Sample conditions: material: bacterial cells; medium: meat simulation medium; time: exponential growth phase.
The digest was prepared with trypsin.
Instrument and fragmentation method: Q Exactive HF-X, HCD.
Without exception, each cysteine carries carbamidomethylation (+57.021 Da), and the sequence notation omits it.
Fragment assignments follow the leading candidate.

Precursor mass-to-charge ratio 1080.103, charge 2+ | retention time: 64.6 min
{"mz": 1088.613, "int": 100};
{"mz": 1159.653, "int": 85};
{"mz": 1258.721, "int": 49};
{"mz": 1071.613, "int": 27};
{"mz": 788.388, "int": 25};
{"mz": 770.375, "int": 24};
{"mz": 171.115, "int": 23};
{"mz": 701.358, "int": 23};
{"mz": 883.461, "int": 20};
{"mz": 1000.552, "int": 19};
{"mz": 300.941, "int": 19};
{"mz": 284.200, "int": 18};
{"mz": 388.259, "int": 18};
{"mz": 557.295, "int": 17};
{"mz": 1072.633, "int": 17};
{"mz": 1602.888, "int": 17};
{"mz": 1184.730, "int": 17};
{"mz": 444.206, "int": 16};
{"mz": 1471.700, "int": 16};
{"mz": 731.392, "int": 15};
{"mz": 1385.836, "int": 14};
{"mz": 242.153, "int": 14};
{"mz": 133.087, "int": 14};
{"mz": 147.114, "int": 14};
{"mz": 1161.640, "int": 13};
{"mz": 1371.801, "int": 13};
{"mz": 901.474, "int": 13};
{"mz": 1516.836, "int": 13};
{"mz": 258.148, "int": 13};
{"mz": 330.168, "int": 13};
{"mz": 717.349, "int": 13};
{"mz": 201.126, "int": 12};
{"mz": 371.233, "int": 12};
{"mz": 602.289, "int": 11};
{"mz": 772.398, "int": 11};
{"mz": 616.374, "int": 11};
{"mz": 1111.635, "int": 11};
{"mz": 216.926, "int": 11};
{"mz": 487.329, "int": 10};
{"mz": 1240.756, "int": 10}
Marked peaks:
1088.613 → y9
1159.653 → y10
1258.721 → y11
788.388 → b9
770.375 → b9-H2O
171.115 → b2
701.358 → b8
883.461 → b10-H2O
1000.552 → b11
284.200 → b3
388.259 → y3
557.295 → b6
1602.888 → y15
242.153 → int. LQ
147.114 → y1
1371.801 → y12
901.474 → b10
258.148 → y2-NH3
201.126 → int. IS
371.233 → b4
602.289 → int. PLFDE
616.374 → y5
487.329 → y4
What it could be:
1. AVISGESGSLVAPLFDEVLQK - 99%
Mods: none | Theoretical neutral mass: 2158.1522 Da | Intensity explained: 69% | Bond coverage: 13 of 20 | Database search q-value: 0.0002 | Precursor neutral mass: 2158.191 Da | Stretches of unproven order: A1-V2, G5-E6, S7-G8, P13-D16, L19-Q20